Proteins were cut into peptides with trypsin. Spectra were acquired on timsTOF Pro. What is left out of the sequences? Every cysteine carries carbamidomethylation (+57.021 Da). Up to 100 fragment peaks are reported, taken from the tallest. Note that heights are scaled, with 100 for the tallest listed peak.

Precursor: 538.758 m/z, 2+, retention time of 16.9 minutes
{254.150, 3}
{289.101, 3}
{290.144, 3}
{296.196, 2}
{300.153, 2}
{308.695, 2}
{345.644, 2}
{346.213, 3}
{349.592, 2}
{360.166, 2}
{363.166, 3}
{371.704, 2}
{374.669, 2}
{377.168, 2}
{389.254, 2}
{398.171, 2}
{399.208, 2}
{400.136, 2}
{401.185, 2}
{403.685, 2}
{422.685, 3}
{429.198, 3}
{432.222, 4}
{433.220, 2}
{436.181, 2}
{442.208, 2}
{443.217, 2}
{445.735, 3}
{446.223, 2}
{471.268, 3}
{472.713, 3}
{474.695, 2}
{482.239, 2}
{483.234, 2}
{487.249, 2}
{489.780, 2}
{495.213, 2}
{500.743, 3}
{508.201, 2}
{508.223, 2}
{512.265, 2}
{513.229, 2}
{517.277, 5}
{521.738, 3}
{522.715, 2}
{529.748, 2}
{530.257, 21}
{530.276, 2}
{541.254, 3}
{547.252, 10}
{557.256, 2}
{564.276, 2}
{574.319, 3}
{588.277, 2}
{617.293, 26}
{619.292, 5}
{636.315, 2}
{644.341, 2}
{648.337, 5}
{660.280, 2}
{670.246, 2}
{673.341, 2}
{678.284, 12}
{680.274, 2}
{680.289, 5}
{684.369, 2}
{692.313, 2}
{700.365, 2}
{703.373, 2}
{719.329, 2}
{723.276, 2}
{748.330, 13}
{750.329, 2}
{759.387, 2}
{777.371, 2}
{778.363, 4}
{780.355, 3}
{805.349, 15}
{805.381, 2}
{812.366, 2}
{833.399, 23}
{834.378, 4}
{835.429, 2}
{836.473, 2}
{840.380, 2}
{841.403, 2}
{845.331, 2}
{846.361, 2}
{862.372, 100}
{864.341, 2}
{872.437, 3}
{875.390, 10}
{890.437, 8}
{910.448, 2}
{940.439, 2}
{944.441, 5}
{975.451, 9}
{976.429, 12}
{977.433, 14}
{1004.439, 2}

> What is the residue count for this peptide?
10 amino acid residues.

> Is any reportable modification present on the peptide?
None to report.

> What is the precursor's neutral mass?
With 1.00728 as the proton mass, (m/z − 1.00728) × 2 = 1075.501 Da.

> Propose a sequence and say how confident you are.
TLGGMSPEER, 99%

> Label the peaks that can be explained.
530.26 y4; 617.29 y5; 748.33 y6; 374.67 y6(2+); 805.35 y7; 862.37 y8; 975.45 y9; 547.25 b6; 513.23 y4-17; 422.69 y8-18(2+); 254.15 b3-18; 442.21 b5-18; 529.75 p-18(2+)

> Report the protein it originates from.
Phenylalanine--tRNA ligase alpha subunit (pheS, Q57AE0), residues 44 to 53.

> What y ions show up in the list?
y4, y5, y6, y7, y8 and y9.

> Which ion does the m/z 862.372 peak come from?
The ion observed at m/z 862.372 is y8. It represents the last 8 residues (GGMSPEER), charge 1+.

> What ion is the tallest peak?
m/z 862.372 is due to y8, that is, the last 8 residues (GGMSPEER), charge 1+.